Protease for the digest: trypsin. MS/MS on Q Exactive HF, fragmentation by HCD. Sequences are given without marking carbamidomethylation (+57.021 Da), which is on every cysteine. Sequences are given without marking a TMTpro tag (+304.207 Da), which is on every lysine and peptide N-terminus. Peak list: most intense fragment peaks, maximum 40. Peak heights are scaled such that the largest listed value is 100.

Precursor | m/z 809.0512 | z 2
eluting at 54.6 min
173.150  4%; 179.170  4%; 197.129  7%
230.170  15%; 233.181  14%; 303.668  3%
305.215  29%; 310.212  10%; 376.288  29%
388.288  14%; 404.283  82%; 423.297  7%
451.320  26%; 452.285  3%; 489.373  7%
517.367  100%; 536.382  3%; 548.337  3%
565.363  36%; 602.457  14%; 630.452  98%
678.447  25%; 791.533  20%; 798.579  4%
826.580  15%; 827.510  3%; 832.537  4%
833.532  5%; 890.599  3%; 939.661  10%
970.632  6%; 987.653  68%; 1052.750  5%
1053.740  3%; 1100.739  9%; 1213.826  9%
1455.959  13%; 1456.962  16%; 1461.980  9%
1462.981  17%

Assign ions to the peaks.
y_1 +K = 451.32; y_2 +N = 565.36; y_3 +L = 678.45; y_4 +L = 791.53; y_5 +V = 890.60; y_6 +P = 987.65; y_7 +L = 1100.74; y_8 +L = 1213.83; b_1 +V = 404.28; b_2 +L = 517.37; b_3 +L = 630.45; b_5 +PV = 826.58; b_6 +L = 939.66; b_7 +L = 1052.75; y_2-NH3 = 548.34; y_6-NH3 = 970.63; a_1 = 376.29; a_2 = 489.37; a_3 = 602.46; a_5 = 798.58; internal PV = 197.13; internal LPV = 310.21; internal LLPV = 423.30; intact tag = 305.22

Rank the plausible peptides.
VLLPVLLNK (confident, 99%)

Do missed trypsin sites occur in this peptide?
None.

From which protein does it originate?
Syntaxin-binding protein 3 (STXBP3, O00186), residues 389 to 397.

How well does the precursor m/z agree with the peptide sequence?
The mass error is -0.5 ppm, as the calculated m/z is 809.0516.

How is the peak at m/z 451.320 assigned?
m/z 451.320, ion y_1, the last residue (K), charge 1+.